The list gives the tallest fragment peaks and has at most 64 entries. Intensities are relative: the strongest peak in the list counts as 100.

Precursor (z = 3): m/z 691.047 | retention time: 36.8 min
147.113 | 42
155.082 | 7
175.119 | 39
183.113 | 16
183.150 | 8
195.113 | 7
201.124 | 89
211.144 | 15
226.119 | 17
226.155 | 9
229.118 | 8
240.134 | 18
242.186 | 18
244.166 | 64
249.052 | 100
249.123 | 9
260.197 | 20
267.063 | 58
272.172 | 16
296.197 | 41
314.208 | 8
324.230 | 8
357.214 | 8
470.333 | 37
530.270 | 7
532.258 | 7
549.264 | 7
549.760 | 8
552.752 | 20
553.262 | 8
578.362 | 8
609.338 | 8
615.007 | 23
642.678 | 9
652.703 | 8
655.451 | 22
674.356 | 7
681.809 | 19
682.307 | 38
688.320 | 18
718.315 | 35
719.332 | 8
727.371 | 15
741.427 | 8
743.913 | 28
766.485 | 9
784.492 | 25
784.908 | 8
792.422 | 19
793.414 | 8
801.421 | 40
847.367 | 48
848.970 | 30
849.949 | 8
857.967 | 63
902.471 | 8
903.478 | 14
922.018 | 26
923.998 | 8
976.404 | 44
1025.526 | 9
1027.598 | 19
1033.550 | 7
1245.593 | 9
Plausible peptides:
#1 DIKLDSEDKDKEGKPLLK (confidence 0.99)
Modifications: none
Calculated mass: 2070.1208 Da
Intensity explained: 39%
Cleavages seen: 11 of 17
Protein: Elongation factor 2 (EEF2, P13639)
Taxon: Homo sapiens
Neutral mass: 2070.119 Da
Residues the ladder does not order: S6-D8, K9-K11, G13-K14, P15-L16
Peak assignments:
147.113 → y1 +K
260.197 → y2 +L
470.333 → y4 +PL
655.451 → y6 +GK
784.492 → y7 +E
578.362 → y10++ +KDK
743.913 → y13++ +SED
801.421 → y14++ +D
857.967 → y15++ +L
922.018 → y16++ +K
615.007 → y16+++
652.703 → y17+++ +I
229.118 → b2 +DI
357.214 → b3 +K
242.186 → y2-H2O
766.485 → y7-H2O
792.422 → y14-H2O++
848.970 → y15-H2O++
201.124 → a2
324.230 → PLL internal

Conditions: Sample: Homo sapiens. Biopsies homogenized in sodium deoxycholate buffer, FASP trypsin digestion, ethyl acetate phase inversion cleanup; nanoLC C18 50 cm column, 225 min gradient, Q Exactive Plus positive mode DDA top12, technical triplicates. Experimental condition: material: colon mucosa biopsy (sigmoid); clinical group: ulcerative colitis (non-inflamed tissue); method: nanoLC C18, Q Exactive Plus, positive DDA, label-free. Precursors were fragmented using HCD.